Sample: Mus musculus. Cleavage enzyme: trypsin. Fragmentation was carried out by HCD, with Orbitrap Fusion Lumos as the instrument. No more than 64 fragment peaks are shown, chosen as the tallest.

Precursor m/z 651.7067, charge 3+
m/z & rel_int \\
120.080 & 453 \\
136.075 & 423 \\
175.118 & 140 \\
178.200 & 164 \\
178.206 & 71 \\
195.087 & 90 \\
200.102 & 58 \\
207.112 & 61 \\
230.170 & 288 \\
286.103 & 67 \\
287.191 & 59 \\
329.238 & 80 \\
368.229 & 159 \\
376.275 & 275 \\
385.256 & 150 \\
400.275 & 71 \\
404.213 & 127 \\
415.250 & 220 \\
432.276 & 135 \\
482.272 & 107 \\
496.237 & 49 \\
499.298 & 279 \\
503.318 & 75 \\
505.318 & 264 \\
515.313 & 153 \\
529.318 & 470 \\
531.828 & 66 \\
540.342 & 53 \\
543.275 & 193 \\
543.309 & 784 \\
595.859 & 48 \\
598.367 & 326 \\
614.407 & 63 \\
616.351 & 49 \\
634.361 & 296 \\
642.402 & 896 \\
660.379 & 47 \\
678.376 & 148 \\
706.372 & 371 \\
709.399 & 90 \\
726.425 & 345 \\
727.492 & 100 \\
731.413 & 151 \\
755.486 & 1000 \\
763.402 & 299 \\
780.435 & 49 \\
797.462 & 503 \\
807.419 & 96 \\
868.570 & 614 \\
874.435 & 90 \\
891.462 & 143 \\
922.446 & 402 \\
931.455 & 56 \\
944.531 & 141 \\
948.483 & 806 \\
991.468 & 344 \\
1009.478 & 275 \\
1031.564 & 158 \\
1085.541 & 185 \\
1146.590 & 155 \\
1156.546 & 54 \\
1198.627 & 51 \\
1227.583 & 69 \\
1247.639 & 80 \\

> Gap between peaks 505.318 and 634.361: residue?
Gap 129.043: glutamate (E), residue mass 129.043.

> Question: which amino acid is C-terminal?
Lysine, i.e. K.

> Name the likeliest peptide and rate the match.
- [TMT6plex]-VAELILHGQEEEK[TMT6plex] [high]

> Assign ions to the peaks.
int. HG 195.087 | cleaved tag 230.170 | b1 329.238 | y1 376.275 | b2 400.275 | b7²⁺ 503.318 | y2 505.318 | b3 529.318 | b8²⁺ 531.828 | y7²⁺ 543.275 | b9²⁺ 595.859 | a4 614.407 | y3-H2O 616.351 | y3 634.361 | b4 642.402 | b10²⁺ 660.379 | a5 727.492 | b5 755.486 | y4 763.402 | b6 868.570 | y5-NH3 874.435 | y5 891.462 | y6-NH3 931.455 | y6 948.483 | y7 1085.541 | y8 1198.627

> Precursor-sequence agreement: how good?
The computed m/z is 651.7068; the error is therefore -0.1 ppm.

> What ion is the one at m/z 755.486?
m/z 755.486 represents b5, namely the first 5 residues (VAELI), charge 1+.

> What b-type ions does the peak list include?
b1, b2, b3, b4, b5, b6, b7, b8, b9 and b10.

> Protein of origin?
Protein Noxp20 (Fam114a1, Q9D281), residues 466 to 478.